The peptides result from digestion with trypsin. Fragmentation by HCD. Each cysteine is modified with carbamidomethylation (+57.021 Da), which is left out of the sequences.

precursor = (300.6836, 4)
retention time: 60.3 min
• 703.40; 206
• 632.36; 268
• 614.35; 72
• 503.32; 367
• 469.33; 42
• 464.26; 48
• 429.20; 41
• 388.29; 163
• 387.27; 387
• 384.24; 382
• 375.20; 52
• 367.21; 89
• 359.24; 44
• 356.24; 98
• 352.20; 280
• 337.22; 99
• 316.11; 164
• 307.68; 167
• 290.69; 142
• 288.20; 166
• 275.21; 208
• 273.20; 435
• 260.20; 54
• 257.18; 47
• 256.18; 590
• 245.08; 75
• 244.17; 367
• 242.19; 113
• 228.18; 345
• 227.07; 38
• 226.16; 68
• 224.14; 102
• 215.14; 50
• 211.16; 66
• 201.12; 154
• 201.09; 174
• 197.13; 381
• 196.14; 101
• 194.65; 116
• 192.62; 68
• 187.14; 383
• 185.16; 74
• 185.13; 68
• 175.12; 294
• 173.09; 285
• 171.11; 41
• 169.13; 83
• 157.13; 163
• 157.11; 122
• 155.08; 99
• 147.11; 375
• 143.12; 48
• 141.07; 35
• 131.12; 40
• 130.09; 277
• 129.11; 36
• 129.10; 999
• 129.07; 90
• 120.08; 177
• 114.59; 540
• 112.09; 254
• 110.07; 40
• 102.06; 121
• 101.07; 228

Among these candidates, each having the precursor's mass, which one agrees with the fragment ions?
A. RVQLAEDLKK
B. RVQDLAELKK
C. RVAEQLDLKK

A fits best.

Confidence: 0.99
What each peak is:
101.07  Q immonium
102.06  E immonium
112.09  R-NH3 immonium
120.08  b2-NH3^2+
129.10  y1-H2O
129.11  a1
130.09  y1-NH3
147.11  y1
192.62  b3^2+
194.65  y3^2+
228.18  a2
256.18  b2
275.21  y2
307.68  y5-H2O^2+
316.11  AED internal
352.20  y6^2+
356.24  a3
367.21  b3-NH3
384.24  b3
388.29  y3
429.20  LAED internal
464.26  y8-NH3^2+
503.32  y4
614.35  y5-H2O
632.36  y5
703.40  y6